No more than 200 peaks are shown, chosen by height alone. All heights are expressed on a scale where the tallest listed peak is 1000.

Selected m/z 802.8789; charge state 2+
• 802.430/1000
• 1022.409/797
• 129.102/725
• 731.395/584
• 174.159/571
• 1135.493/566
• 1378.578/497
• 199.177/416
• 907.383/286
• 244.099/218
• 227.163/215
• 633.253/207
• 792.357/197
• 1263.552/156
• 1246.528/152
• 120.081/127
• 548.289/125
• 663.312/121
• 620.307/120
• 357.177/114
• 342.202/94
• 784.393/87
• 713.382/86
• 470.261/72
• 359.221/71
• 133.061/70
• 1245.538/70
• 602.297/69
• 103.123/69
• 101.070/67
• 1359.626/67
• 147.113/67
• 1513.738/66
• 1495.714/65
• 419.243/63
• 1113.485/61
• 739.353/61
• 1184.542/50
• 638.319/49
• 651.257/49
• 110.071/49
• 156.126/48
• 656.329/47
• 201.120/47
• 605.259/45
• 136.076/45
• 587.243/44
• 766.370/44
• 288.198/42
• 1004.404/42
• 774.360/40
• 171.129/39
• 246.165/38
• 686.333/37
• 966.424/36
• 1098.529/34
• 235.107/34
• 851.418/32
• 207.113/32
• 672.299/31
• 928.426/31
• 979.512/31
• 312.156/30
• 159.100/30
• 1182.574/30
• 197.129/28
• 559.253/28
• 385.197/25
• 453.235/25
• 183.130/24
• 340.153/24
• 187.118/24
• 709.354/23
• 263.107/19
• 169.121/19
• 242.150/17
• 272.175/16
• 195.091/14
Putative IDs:
#1 LLDQLDDEDEMLR, probability 0.99
Backbone bonds with an ion: 9 of 12 | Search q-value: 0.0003 | Neutral mass: 1603.743 Da
Peak labels: [(1022.409, "y8"), (1135.493, "y9"), (1378.578, "y11"), (199.177, "a2"), (907.383, "y7"), (792.357, "y6"), (1263.552, "y10"), (1246.528, "y10-NH3"), (548.289, "y4"), (663.312, "y5"), (357.177, "int LDQ"), (342.202, "b3"), (470.261, "b4"), (1245.538, "y10-H2O"), (101.070, "immonium Q"), (419.243, "y3"), (1004.404, "y8-H2O"), (453.235, "b4-NH3"), (242.150, "int QL")]

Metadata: Cleavage enzyme: trypsin.